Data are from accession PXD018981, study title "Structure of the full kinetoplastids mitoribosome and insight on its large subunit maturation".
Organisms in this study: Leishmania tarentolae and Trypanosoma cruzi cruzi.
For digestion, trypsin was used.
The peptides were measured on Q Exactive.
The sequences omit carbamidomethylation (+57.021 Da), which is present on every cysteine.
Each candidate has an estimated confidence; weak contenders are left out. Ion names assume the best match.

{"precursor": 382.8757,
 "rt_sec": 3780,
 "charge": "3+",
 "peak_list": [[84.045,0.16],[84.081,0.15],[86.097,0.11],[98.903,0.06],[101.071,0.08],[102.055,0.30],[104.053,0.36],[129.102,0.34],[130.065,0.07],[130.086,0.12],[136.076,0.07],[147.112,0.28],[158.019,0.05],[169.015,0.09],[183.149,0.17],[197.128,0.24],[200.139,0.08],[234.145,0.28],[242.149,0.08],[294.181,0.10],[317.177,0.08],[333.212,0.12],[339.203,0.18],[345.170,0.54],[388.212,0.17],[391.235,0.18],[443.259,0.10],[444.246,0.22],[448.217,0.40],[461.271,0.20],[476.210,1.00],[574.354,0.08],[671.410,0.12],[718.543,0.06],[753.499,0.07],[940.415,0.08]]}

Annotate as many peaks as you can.
147.112 [y1] | 234.145 [y2] | 333.212 [y3] | 461.271 [y4] | 574.354 [y5] | 671.410 [y6] | 345.170 [b3] | 476.210 [b4] | 129.102 [y1-18] | 130.086 [y1-17] | 443.259 [y4-18] | 444.246 [y4-17] | 317.177 [a3] | 448.217 [a4] | 242.149 [int. IQ] | 339.203 [int. PIQ] | 84.045 [immonium Q-17] | 84.081 [immonium K-17] | 86.097 [immonium L/I] | 101.071 [immonium Q] | 104.053 [immonium M]

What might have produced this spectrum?
  RMGMPIQVSK (99%)